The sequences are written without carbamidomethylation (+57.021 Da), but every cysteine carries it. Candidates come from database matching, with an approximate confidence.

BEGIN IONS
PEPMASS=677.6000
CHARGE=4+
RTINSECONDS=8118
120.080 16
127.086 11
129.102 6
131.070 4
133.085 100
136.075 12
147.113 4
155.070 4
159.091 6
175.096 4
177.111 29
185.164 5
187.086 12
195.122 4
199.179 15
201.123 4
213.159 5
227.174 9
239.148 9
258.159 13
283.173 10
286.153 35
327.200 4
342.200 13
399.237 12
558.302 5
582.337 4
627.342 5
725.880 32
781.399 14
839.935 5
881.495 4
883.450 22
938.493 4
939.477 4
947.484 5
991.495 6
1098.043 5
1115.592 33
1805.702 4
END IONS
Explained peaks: 582.337 y4, 1115.592 y9, 558.302 y9++, 725.880 y12++, 839.935 y14++, 883.450 y15++, 947.484 y16++, 1098.043 y19++, 286.153 b2, 399.237 b3, 627.342 b5, 781.399 y13-H2O++, 258.159 a2, 199.179 int LI-CO, 227.174 int LI, 342.200 int LID, 120.080 immonium F, 159.091 immonium W
ID: VWLIDVSQSVEPTHPHGLEFLFR at M+1
Est. probability: 75%
Not ruled out: VWLIDVSQ(+0.98)SVEPTHPHGLEFLFR 15%
Deamidation and a 13C precursor both add about 1 Da.
Neutral mass: 2706.371 Da (M+1 peak)

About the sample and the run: In terms of species, the sample is from Homo sapiens. Recorded for this sample: run type: fraction series; strain: HEK293; material: cells; dose: 1 mg peptide; fraction: 03. The protease used was trypsin. Fragmentation was done with HCD.